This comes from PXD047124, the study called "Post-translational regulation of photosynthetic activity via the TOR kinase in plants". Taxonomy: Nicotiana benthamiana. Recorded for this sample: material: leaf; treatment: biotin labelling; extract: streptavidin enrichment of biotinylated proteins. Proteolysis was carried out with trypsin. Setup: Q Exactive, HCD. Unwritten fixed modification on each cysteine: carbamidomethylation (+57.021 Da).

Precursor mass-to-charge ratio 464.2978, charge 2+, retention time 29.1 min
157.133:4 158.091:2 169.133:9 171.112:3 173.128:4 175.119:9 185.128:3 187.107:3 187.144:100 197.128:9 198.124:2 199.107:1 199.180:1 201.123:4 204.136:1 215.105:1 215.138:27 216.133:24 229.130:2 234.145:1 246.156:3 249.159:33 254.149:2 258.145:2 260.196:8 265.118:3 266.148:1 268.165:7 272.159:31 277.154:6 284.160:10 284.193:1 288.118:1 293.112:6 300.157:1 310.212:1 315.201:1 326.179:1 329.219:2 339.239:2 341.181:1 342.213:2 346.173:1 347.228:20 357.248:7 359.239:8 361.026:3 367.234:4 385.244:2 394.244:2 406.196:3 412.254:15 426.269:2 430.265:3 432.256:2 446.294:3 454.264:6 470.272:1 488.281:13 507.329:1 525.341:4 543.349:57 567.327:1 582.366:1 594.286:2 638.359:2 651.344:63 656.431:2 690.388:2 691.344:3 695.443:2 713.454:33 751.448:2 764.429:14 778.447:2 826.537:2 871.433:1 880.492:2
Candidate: TLGLPVSKL
Certainty: 0.99
Runners-up: n/a
Mods: none
Chemical formula: C43H78N10O12
Calculated mass: 926.5801 Da
Precursor error: +1.1 ppm
Neutral mass: 926.581 Da
Peak assignments:
* 171.112 = int. LG
* 187.107 = int. VS
* 187.144 = a2
* 197.128 = b2-H2O
* 198.124 = int. SK-H2O
* 215.138 = b2
* 216.133 = int. SK
* 254.149 = b3-H2O
* 260.196 = y2
* 266.148 = int. PVS-H2O
* 268.165 = int. GLP
* 272.159 = b3
* 284.160 = int. PVS
* 310.212 = int. LPV
* 315.201 = int. VSK
* 329.219 = y3-H2O
* 347.228 = y3
* 357.248 = a4
* 367.234 = b4-H2O
* 385.244 = b4
* 412.254 = int. PVSK
* 446.294 = y4
* 525.341 = y5-H2O
* 543.349 = y5
* 656.431 = y6
* 695.443 = y7-H2O
* 713.454 = y7
* 826.537 = y8
Probably co-isolated: YLYEIAR [z=2] - y1 175.119, y2 246.156, b2 277.154, y3 359.239, y4 488.281, y5 651.344, y6 764.429